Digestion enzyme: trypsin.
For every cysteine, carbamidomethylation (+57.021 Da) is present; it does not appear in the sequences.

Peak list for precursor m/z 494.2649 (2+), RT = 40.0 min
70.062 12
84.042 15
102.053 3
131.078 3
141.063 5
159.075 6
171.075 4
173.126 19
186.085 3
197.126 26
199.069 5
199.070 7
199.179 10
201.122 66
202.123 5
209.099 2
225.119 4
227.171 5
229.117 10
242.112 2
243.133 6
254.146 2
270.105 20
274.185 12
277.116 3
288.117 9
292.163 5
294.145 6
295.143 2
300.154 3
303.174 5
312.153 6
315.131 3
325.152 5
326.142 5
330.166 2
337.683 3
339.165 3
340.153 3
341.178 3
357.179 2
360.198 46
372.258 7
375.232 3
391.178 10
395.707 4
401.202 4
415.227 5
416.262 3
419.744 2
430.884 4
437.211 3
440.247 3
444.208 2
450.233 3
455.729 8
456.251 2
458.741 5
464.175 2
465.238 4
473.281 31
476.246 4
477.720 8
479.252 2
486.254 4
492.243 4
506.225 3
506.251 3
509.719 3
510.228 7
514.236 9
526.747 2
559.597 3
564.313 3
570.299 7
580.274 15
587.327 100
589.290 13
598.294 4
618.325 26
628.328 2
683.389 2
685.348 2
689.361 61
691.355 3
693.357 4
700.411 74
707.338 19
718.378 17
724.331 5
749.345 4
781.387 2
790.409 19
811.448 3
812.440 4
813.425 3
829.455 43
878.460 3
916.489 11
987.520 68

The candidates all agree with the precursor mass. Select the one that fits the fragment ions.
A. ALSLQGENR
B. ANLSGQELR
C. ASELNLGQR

C, namely ASELNLGQR.

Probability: 0.99
Peak labels:
141.063  b2-H2O
159.075  b2
270.105  b3-H2O
288.117  b3
303.174  y2
312.153  int SEL-H2O
330.166  int SEL
339.165  int ELN-H2O
357.179  int ELN
360.198  y3
401.202  b4
415.227  y7++
444.208  int SELN
450.233  y8-NH3++
456.251  y4-NH3
458.741  y8++
473.281  y4
570.299  y5-NH3
587.327  y5
628.328  b6
683.389  y6-NH3
685.348  b7
700.411  y6
811.448  y7-H2O
812.440  y7-NH3
813.425  b8
829.455  y7
916.489  y8
987.520  p